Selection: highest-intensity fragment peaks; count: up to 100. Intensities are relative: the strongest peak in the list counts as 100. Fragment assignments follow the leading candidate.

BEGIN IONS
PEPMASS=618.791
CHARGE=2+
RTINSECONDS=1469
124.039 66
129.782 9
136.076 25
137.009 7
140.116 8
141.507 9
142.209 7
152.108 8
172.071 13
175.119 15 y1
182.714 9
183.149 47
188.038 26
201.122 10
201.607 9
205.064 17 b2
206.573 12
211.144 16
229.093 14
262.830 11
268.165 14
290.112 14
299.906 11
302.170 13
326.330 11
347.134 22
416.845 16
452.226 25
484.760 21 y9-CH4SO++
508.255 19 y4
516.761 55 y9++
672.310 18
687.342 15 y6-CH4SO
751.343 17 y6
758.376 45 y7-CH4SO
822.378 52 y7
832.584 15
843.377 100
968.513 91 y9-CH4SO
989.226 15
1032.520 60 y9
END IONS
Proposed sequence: GM[+15.9949]PLAQDVSM[+15.9949]R (firm)
Modified residues: oxidation on M2 and oxidation on M10
Matched intensity: 41%
Bond coverage: 5 of 10
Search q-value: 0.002
Taxon: Candidatus Thiodictyon
Neutral mass: 1235.567 Da
Residues the ladder does not order: G1-M2, P3-L4, Q6-D7, V8-M10
Probable second peptide in the scan: GNGYGNGYGYGR, 2+, precursor 617.77. Ions: b2 172.071, b3 229.093, y4 452.226, y6 672.310, y8 843.377

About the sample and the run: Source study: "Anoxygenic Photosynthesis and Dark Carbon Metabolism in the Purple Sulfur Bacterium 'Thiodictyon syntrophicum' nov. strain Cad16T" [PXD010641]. The biological material was derived from Candidatus Thiodictyon syntrophicum str. Cad16. Sample conditions: strain: Cad16T; genome: GCA_002813775.1; material: cells from in situ dialysis bag culture; medium: autotrophic Pfennig's medium II; setting: Lake Cadagno chemocline, in situ. enzyme=trypsin. The measurements used Q Exactive as the mass spectrometer and HCD for fragmentation.